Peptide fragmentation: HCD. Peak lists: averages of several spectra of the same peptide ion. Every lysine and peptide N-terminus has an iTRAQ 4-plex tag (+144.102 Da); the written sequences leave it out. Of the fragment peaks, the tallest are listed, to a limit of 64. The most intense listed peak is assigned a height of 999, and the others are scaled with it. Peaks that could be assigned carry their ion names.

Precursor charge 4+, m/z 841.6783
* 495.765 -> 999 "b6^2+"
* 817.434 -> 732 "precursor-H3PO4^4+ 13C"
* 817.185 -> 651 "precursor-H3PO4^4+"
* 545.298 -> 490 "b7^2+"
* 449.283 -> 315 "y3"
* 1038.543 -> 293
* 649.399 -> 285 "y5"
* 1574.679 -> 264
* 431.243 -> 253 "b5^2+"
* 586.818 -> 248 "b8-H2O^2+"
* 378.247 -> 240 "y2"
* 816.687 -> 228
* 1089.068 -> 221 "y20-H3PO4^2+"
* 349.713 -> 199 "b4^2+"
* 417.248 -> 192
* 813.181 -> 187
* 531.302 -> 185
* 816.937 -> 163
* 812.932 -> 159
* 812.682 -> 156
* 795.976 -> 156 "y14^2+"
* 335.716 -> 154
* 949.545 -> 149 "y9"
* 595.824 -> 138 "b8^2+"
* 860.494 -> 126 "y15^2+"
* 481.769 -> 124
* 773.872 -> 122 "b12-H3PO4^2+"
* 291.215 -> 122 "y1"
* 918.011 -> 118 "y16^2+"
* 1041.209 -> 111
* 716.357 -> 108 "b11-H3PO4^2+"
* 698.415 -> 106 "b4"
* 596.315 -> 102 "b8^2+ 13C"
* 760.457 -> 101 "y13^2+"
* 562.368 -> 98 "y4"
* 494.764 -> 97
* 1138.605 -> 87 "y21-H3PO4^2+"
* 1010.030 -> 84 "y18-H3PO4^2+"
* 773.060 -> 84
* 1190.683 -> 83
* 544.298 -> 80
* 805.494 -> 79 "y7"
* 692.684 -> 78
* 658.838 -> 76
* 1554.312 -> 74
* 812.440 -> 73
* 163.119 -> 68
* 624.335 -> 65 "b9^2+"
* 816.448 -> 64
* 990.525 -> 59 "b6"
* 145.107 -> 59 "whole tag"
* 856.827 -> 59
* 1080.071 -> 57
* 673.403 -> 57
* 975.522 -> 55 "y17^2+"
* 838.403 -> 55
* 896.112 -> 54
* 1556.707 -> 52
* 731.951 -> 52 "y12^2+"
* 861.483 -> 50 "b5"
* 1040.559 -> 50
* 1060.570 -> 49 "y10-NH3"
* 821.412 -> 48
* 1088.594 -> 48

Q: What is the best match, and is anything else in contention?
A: {"SKGHYEVTGS(ph)DDEAGKLQGSGVSLASK": "probable", "SKGHYEVT(ph)GSDDEAGKLQGSGVSLASK": "outside chance"}

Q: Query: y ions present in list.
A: y1, y2, y3, y4, y5, y7, y9, y12, y13, y14, y15, y16 and y17.

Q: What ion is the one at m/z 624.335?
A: The annotation at m/z 624.335 is b9^2+, which stands for the first 9 residues (SKGHYEVTG), charge 2+.

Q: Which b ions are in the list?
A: b4, b5, b6, b7, b8 and b9.